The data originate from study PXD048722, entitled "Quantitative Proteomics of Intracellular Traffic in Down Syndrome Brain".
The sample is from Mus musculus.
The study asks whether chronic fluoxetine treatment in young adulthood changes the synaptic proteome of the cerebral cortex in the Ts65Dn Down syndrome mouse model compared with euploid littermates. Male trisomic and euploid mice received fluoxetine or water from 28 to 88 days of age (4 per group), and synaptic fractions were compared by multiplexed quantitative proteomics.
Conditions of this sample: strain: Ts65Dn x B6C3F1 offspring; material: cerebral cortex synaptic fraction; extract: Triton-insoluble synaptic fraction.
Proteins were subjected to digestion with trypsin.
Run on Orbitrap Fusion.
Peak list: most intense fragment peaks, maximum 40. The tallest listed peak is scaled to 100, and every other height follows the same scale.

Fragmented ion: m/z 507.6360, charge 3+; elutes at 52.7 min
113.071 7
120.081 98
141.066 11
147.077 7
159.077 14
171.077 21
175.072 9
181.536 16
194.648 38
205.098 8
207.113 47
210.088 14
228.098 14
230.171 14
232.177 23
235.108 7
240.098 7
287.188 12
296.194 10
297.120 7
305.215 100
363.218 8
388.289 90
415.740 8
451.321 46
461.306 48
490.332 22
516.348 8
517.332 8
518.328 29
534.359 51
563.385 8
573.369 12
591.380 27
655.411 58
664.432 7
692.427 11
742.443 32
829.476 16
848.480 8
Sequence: TK[TMTpro]GTSSFGK[TMTpro], probability 0.99
Modified residues: a TMTpro tag on K2 and a TMTpro tag on K9
Elemental formula: C55[13C]14H115N13[15N]4O20
Monoisotopic mass: 1519.8855 Da
Intensity explained: 65%
Cleavages seen: 6 of 8
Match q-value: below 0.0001
Protein's organism: Mus musculus
Precursor neutral mass: 1519.886 Da
Labelled peaks:
mz,ion
120.081,imm. F
141.066,GT-H2O internal
147.077,SS-CO internal
159.077,GT internal
175.072,SS internal
205.098,FG internal
207.113,SF-CO internal
235.108,SF internal
287.188,b3-H2O++
296.194,b3++
305.215,whole tag
451.321,y1+
490.332,y2-H2O+
516.348,b2-H2O+
517.332,b2-NH3+
534.359,b2+
563.385,a3+
573.369,b3-H2O+
591.380,b3+
655.411,y3+
664.432,a4+
692.427,b4+
742.443,y4+
829.476,y5+
848.480,b6-H2O+